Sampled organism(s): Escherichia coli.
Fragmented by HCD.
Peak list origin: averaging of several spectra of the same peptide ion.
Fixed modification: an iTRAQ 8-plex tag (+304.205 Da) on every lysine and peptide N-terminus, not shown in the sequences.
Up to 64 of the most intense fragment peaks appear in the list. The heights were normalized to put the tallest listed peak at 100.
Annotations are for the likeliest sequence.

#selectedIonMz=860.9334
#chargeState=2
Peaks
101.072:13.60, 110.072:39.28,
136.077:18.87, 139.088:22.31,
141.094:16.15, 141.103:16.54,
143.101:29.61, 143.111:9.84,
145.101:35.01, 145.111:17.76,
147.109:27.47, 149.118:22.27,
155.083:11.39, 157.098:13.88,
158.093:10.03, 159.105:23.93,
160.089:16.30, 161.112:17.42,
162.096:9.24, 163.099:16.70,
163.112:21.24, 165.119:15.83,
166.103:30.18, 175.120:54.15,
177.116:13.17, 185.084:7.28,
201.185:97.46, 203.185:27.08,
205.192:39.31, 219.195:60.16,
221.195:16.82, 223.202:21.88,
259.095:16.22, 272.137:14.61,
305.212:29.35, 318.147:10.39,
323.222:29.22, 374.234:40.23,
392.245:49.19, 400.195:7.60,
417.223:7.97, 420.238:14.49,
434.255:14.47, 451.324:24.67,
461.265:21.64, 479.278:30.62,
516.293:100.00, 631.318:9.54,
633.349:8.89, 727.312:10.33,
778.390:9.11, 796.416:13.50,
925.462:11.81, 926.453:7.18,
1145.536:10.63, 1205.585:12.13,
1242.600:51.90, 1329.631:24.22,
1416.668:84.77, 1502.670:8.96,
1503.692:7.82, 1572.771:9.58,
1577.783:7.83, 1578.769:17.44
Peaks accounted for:
y1 +R: 175.120
y3 +QN: 417.223
y4 +V: 516.293
y5 +D: 631.318
y6 +F: 778.390
y7 +F: 925.462
y9 +GY: 1145.536
y10 +P: 1242.600
y11 +S: 1329.631
b1 +S: 392.245
b2 +S: 479.278
b4 +PG: 633.349
b5 +Y: 796.416
b8 +FFD: 1205.585
y1-NH3: 158.093
y2-NH3: 272.137
y3-NH3: 400.195
b2-H2O: 461.265
internal-PGY: 318.147
internal-PGYFFD: 727.312
immonium Q: 101.072
immonium Y: 136.077
whole tag: 305.212
y7 isotope: 926.453
Leading candidate: SSPGYFFDVQNR [99%]
Modifications: only the fixed ones; Chemical formula: C71[13C]7H113N20[15N]O23; Monoisotopic mass: 1719.8523 Da; Bonds covered: 10 of 11; From protein: Hydrogenase-1 large chain (hyaB, P0ACD8); Residues: 158-169; Protein's organism: Escherichia coli